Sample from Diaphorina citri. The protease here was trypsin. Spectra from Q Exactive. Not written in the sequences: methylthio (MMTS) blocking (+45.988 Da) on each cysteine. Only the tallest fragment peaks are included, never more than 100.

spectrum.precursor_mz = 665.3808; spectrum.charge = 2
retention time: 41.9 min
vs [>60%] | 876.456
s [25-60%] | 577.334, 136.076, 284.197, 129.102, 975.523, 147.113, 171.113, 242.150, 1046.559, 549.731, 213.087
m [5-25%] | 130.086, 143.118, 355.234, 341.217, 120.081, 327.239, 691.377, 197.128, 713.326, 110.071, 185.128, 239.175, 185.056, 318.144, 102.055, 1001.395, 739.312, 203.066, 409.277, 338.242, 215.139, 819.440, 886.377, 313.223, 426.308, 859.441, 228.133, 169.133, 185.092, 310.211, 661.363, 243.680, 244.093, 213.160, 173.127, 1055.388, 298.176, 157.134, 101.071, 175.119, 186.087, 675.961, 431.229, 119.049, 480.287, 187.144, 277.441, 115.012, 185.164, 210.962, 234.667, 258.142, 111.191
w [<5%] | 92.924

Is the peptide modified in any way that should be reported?
Negative.

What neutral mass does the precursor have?
Multiplying (m/z − 1.00728) by 2 gives a neutral mass of 1328.747 Da.

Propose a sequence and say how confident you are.
LGLAVGQNPGYLK
Assignment confidence: secure, 99%

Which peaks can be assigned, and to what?
101.071 Q immonium
129.102 y(1)-H2O
130.086 y(1)-NH3
136.076 Y immonium
143.118 a(2)
147.113 y(1)
157.134 int LA-CO
171.113 b(2)
185.128 int LA
186.087 int GQ
228.133 int AVG
242.150 int GLA
284.197 b(3)
318.144 int PGY
327.239 a(4)
341.217 int GLAV
355.234 b(4)
431.229 int PGYL
480.287 y(4)
577.334 y(5)
691.377 y(6)
819.440 y(7)
876.456 y(8)
975.523 y(9)
1046.559 y(10)

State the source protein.
Prohibitin (LOC103510840, A0A1S3D3S4), residues 238 to 250.

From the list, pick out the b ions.
b2, b3 and b4.